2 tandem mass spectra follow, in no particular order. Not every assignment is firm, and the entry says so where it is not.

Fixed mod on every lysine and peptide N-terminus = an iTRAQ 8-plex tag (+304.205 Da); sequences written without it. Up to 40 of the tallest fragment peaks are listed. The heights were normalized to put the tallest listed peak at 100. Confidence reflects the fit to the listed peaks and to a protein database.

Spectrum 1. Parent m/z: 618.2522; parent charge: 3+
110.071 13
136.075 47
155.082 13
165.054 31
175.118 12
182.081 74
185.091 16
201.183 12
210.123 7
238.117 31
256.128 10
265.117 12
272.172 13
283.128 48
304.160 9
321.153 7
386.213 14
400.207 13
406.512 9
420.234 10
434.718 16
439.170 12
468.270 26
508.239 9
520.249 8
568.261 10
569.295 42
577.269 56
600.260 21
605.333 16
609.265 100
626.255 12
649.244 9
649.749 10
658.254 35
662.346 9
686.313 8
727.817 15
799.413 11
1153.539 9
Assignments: 182.081 = y1+, 283.128 = y2+, 468.270 = b1+, 605.333 = b2+, 662.346 = b3+, 799.413 = b4+, 400.207 = b4++, 658.254 = b8++, 265.117 = y2-H2O+, 434.718 = b5-H3PO4++, 508.239 = b6-H3PO4++, 609.265 = b8-H3PO4++, 649.244 = b8-H2O++, 686.313 = b10-H3PO4++, 155.082 = internal PG, 238.117 = internal PGT-H2O, 256.128 = internal PGT, 110.071 = immonium H, 136.075 = immonium Y, 649.749 = b8-H2O++ isotope
Proposed sequence: YHGHS[Phospho]M[Oxidation]SDPGTTY
Certainty: 98%
Not ruled out: none close

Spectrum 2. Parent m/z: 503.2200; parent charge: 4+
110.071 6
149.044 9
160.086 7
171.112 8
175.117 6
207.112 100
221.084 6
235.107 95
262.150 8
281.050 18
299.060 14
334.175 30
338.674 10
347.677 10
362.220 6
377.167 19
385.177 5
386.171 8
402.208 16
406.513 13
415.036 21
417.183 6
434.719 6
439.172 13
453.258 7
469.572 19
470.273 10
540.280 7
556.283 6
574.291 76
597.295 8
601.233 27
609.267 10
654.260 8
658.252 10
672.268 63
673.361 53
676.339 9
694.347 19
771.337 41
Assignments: 175.117 = y1+, 540.280 = y4+, 597.295 = y5+, 694.347 = y6+, 347.677 = y6++, 658.252 = b8++, 439.172 = b8+++, 676.339 = y6-H2O+, 338.674 = y6-H2O++, 434.719 = b5-H3PO4++, 609.267 = b8-H3PO4++, 110.071 = immonium H
Proposed sequence: YHGHS[Phospho]M[Oxidation]SDPGTTYR isolated at M+1
Certainty: 25%
Not ruled out: Y[Phospho]HGHSM[Oxidation]SDPGTTYR isolated at M+1, probability 5%
The site of the modification is ambiguous.

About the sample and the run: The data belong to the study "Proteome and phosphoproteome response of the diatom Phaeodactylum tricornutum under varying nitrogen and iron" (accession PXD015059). The sample was obtained from Phaeodactylum tricornutum. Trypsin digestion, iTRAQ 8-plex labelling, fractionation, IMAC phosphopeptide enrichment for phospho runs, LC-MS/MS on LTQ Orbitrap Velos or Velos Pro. Experimental condition: material: cells. Enzyme used for proteolysis: trypsin. Instrument: LTQ Orbitrap Velos.